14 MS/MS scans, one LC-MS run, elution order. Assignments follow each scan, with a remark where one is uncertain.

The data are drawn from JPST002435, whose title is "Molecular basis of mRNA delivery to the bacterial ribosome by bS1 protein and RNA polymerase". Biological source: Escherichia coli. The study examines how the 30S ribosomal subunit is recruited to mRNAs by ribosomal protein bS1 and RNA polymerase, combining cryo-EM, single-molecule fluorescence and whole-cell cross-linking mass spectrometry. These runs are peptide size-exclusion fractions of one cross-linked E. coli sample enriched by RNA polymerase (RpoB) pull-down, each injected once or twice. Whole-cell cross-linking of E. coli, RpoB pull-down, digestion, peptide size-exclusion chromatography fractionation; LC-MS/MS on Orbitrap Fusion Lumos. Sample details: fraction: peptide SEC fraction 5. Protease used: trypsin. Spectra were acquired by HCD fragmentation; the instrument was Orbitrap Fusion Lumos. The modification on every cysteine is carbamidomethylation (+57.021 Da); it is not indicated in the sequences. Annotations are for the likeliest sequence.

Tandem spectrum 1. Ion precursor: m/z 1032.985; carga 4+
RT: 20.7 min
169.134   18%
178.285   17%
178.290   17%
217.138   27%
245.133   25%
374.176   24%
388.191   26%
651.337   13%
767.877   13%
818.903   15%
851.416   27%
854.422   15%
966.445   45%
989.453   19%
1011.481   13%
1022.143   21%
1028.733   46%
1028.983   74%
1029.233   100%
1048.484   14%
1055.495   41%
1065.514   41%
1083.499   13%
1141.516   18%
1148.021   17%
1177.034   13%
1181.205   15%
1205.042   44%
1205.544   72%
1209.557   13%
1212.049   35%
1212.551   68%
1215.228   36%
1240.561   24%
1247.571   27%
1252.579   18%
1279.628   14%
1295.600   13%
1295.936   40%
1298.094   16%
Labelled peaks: 1029.233 -> parent-17^4+ 2nd isotope; 1028.983 -> parent-17^4+ isotope; 1212.551 -> y23^2+ isotope; 1028.733 -> parent-17^4+; 966.445 -> y8; 1065.514 -> y9; 1295.936 -> y36^3+ isotope; 1212.049 -> y23^2+; 217.138 -> a2; 851.416 -> y7; 1247.571 -> y24^2+; 245.133 -> b2; 374.176 -> b3; 1022.143 -> b29^3+; 1252.579 -> y35^3+; 1148.021 -> y21^2+; 1298.094 -> y25^2+; 1048.484 -> y9-17; 1083.499 -> y20^2+; 651.337 -> y5; 1295.600 -> y36^3+; 767.877 -> b13^2+
Plausible peptides:
#1 LMEIAQQQHAQQQTAGAD[+14.0157]ASANNAKDDDVVDAEFEEVK: 20%
#2 LMEIAQQQHAQQQTAGADASANNAKD[+14.0157]DDVVDAEFEEVK: 5%
#3 LMEIAQQQHAQQQTAGADASANNAKDD[+14.0157]DVVDAEFEEVK: 5%

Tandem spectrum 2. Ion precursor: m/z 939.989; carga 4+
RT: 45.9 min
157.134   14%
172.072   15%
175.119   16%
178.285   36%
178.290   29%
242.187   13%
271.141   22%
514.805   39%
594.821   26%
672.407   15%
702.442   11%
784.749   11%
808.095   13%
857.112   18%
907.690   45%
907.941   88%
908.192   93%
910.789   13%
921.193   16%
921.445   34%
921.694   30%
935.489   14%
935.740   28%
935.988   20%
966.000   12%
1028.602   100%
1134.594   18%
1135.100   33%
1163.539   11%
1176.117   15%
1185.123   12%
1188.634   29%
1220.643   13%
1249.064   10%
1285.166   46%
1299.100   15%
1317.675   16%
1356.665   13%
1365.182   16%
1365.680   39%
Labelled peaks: 1028.602 -> y9; 1285.166 -> b25^2+; 1365.680 -> b26^2+ isotope; 514.805 -> y9^2+; 1135.100 -> b22^2+ isotope; 1188.634 -> y10; 935.740 -> parent-17^4+; 594.821 -> y10^2+; 271.141 -> b3; 935.988 -> parent-17^4+ isotope; 1134.594 -> b22^2+; 857.112 -> b25^3+; 1365.182 -> b26^2+; 1317.675 -> y11; 172.072 -> b2; 1176.117 -> b23-18^2+; 935.489 -> parent-18^4+; 1220.643 -> b24^2+; 1356.665 -> b26-17^2+; 242.187 -> y2-18; 1185.123 -> b23^2+; 702.442 -> y6
Plausible peptides:
#1 GNVIN[+0.9840]LSLGFSHPVDHQLPAGITAECPTQTEIVLK: 30%
#2 GNVINLSLGFSHPVDHQ[+0.9840]LPAGITAECPTQTEIVLK: 15%

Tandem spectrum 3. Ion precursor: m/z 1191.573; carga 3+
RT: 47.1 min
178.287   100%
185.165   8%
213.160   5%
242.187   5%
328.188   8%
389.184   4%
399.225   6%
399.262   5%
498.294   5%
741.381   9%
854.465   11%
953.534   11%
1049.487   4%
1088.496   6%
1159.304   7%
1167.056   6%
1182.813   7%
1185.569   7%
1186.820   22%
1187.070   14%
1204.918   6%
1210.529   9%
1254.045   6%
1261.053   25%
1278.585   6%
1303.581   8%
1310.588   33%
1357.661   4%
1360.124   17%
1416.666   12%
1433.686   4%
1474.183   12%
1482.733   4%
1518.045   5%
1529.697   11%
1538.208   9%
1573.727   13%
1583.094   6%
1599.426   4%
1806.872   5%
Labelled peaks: none made
Plausible peptides: none found

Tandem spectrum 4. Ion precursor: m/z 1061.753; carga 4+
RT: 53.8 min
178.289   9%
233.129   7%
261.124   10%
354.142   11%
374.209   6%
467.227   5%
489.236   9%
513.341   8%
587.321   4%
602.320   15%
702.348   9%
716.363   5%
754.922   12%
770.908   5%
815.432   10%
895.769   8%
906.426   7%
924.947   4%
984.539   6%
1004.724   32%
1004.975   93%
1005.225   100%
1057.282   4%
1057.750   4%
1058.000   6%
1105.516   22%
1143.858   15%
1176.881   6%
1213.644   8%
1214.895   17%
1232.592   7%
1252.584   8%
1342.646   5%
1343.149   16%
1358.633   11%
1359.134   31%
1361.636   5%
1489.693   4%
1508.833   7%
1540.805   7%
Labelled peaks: 1005.225 -> y36^4+ 2nd isotope; 1004.975 -> y36^4+ isotope; 1004.724 -> y36^4+; 1105.516 -> y30^3+; 1214.895 -> y33^3+; 602.320 -> b5; 1143.858 -> y31^3+; 815.432 -> b7; 702.348 -> int(PYINVD); 489.236 -> b4; 1252.584 -> y34^3+; 1232.592 -> y10; 374.209 -> int(PYI); 1176.881 -> y32^3+; 1361.636 -> y11; 467.227 -> y3; 716.363 -> b6; 1489.693 -> y13; 587.321 -> int(PYINV)
Plausible peptides:
#1 LDPYINVDPGTMSPIQHGEVFVTEDGAETD[+14.0157]LDLGHYER: 15%
#2 LDPYINVDPGTMSPIQHGEVFVTEDGAETDLD[+14.0157]LGHYER: 15%

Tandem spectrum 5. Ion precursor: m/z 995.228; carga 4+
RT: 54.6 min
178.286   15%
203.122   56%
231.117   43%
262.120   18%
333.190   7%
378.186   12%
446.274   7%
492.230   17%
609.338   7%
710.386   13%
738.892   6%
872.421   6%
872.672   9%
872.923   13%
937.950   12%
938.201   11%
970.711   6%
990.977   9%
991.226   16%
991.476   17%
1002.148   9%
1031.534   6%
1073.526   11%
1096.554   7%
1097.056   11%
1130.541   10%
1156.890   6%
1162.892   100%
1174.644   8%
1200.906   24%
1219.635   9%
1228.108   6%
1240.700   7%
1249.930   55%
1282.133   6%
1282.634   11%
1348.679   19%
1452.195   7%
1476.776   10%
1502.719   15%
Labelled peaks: 1162.892 -> y31^3+; 203.122 -> a2; 1249.930 -> y33^3+; 231.117 -> b2; 1200.906 -> y32^3+; 1348.679 -> y12; 262.120 -> int(FN); 492.230 -> b4; 991.476 -> parent-17^4+ 2nd isotope; 991.226 -> parent-17^4+ isotope; 710.386 -> y6; 378.186 -> b3; 1097.056 -> y19^2+ isotope; 1282.634 -> y22^2+ isotope; 1476.776 -> y13; 1130.541 -> y30^3+; 1219.635 -> y11; 990.977 -> parent-17^4+; 1096.554 -> y19^2+; 333.190 -> y3; 609.338 -> y5; 446.274 -> y4; 738.892 -> y13^2+; 1282.133 -> y22^2+
Plausible peptides:
#1 VMFNPGDTITSHDGWQMQVEEVKEEN[-17.0265]GLLTYIGTR: 35%

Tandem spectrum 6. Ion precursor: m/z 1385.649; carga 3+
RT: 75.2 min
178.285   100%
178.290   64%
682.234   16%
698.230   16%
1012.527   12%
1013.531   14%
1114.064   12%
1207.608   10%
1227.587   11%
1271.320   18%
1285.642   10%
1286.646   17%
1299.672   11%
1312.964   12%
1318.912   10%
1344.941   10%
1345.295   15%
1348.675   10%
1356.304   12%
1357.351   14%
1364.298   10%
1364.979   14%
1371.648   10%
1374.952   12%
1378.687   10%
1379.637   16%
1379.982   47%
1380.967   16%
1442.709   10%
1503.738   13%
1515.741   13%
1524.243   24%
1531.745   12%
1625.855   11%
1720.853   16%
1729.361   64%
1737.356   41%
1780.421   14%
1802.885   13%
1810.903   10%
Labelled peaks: 1729.361 -> y33^2+; 1379.982 -> parent-17^3+; 1524.243 -> y29^2+; 1720.853 -> y33-17^2+; 698.230 -> b5; 1379.637 -> parent-18^3+; 1013.531 -> y9 isotope; 1802.885 -> y34^2+; 1515.741 -> y29-17^2+; 1012.527 -> y9; 1114.064 -> y20^2+; 1378.687 -> y27^2+; 1442.709 -> y28^2+
Plausible peptides:
#1 CM[+15.9949]DQFPVDVYQGGAGTSVNMNTN[+0.9840]EVLANIGLELMGHQK: 15%
#2 CM[+15.9949]DQFPVDVYQGGAGTSVNMN[+0.9840]TNEVLANIGLELMGHQK: 15%
#3 CM[+15.9949]DQFPVDVYQGGAGTSVN[+0.9840]MNTNEVLANIGLELMGHQK: 15%
#4 CM[+15.9949]DQFPVDVYQGGAGTSVNMNTNEVLAN[+0.9840]IGLELMGHQK: 10%

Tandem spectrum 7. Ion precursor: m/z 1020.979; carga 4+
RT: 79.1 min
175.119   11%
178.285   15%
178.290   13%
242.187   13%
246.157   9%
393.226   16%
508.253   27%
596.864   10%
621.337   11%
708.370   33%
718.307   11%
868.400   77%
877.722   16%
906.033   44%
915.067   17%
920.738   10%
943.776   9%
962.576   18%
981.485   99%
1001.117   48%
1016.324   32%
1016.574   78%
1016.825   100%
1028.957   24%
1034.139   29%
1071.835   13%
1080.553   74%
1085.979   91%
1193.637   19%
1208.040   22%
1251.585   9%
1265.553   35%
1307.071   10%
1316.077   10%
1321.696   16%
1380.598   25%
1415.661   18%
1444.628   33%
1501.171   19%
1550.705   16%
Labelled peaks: none made
Plausible peptides: unknown

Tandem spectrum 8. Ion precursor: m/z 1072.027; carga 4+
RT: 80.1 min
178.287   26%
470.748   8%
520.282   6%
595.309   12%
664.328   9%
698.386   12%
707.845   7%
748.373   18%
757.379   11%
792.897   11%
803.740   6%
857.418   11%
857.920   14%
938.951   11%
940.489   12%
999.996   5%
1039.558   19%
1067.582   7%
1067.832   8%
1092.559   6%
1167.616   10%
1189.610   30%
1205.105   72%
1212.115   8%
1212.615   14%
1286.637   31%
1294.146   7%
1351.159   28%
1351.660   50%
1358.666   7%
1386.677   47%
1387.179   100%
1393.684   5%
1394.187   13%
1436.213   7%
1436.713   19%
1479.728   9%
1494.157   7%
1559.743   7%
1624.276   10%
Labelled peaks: none made
Plausible peptides: unassigned

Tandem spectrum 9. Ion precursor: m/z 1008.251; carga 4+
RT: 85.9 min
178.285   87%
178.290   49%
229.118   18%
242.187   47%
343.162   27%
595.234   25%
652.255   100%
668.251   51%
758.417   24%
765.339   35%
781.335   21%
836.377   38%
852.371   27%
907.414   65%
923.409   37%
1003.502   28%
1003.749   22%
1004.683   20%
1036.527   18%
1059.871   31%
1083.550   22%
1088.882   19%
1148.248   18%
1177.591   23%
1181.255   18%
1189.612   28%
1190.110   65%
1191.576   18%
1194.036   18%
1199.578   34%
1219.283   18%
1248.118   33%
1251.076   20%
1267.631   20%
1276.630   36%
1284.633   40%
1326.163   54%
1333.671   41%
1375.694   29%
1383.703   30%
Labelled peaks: 1326.163 -> b24^2+; 668.251 -> y5; 923.409 -> y8; 1276.630 -> b23^2+; 1248.118 -> b22^2+; 1059.871 -> b29^3+; 1383.703 -> y25-18^2+; 1375.694 -> b25^2+; 1003.502 -> parent-18^4+; 852.371 -> y7; 343.162 -> int(VQD); 1083.550 -> b30^3+; 1003.749 -> parent-17^4+; 781.335 -> y6; 1267.631 -> b23-18^2+; 1191.576 -> b21^2+
Plausible peptides:
#1 ELEAAMRDDTILVSIMHVNNEIGVVQDIAAIGEM[+15.9949]CR picked at isotope +1: 75%
#2 ELEAAM[+15.9949]RDDTILVSIMHVNNEIGVVQDIAAIGEMCR picked at isotope +1: 10%
#3 ELEAAMRDDTILVSIM[+15.9949]HVNNEIGVVQDIAAIGEMCR picked at isotope +1: 5%

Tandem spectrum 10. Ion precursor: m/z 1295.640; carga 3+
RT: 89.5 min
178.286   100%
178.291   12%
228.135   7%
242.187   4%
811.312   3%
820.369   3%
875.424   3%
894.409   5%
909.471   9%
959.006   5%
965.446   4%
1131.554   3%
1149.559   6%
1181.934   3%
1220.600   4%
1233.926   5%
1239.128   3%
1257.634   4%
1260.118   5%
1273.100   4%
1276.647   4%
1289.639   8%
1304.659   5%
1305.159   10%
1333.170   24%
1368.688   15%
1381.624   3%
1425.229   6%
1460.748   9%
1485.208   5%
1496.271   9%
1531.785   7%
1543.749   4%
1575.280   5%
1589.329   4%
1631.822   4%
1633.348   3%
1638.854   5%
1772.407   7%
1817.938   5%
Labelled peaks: 1333.170 -> y23^2+; 1368.688 -> y24^2+; 1305.159 -> y22^2+ isotope; 1496.271 -> y27^2+; 909.471 -> y15^2+; 1460.748 -> y26^2+; 1289.639 -> parent-18^3+; 1772.407 -> y33-18^2+; 1531.785 -> y28^2+; 1149.559 -> b11; 1425.229 -> y25^2+; 959.006 -> y16^2+; 894.409 -> b8; 1304.659 -> y22^2+; 1817.938 -> y15; 1638.854 -> y30^2+; 242.187 -> y2-18; 965.446 -> b9; 1220.600 -> b12; 1131.554 -> b11-18
Plausible peptides:
#1 YCGDLTLAAAIAGGCEFVVVPE[+14.0157]VEFSREDLVNEIK: 5%
#2 YCGDLTLAAAIAGGCEFVVVPEVEFSREDLVNE[+14.0157]IK: 5%
#3 YCGDLTLAAAIAGGCEFVVVPEVE[+14.0157]FSREDLVNEIK: 5%
#4 YCGDLTLAAAIAGGCEFVVVPEVEFSRE[+14.0157]DLVNEIK: 5%

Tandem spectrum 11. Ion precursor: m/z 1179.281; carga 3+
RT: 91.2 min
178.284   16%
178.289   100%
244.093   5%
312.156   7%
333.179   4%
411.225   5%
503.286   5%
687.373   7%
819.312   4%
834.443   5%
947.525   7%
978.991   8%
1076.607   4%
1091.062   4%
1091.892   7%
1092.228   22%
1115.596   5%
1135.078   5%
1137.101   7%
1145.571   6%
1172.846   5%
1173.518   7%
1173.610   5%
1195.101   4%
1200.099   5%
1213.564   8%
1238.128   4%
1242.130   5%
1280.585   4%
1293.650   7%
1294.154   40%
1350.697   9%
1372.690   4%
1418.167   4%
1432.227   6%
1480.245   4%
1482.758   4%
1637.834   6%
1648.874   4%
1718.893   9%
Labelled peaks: none made
Plausible peptides: unassigned

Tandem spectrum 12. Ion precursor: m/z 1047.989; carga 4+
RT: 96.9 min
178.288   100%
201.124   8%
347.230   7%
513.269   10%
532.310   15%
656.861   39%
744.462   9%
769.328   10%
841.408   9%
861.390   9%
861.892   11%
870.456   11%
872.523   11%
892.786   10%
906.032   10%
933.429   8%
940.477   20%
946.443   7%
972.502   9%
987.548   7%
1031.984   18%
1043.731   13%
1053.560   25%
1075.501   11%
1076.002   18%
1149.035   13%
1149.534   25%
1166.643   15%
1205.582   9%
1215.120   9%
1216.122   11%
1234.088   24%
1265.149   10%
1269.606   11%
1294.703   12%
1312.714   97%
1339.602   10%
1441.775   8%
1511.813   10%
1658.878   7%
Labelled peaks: 1149.534 -> y19^2+; 1076.002 -> y18^2+; 1043.731 -> parent-17^4+; 861.892 -> b15^2+ isotope; 769.328 -> b13^2+; 861.390 -> b15^2+; 933.429 -> y8; 946.443 -> b17^2+
Plausible peptides:
#1 EGTPHVMCAYLYDLAGLFSGFYE[+14.0157]HCPILSAENEEVR: 30%

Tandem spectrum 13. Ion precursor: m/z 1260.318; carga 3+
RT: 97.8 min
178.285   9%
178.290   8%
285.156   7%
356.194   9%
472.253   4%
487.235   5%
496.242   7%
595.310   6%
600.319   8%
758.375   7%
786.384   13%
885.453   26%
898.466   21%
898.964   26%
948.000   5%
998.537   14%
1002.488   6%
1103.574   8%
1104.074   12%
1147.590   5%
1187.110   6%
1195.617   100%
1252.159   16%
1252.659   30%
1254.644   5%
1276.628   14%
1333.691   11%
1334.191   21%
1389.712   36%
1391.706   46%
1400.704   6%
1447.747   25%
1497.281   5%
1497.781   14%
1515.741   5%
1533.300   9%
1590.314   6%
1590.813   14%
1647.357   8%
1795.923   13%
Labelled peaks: none made
Plausible peptides: none found

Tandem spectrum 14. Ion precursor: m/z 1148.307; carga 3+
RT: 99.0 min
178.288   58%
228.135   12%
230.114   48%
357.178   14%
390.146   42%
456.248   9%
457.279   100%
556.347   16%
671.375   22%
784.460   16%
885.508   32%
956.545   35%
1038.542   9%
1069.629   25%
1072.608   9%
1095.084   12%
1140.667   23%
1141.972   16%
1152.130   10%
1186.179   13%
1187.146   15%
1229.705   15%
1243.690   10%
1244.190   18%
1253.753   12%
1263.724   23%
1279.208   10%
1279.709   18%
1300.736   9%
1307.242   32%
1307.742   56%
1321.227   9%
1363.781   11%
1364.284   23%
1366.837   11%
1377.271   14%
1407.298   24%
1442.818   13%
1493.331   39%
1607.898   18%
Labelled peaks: none made
Plausible peptides: not identified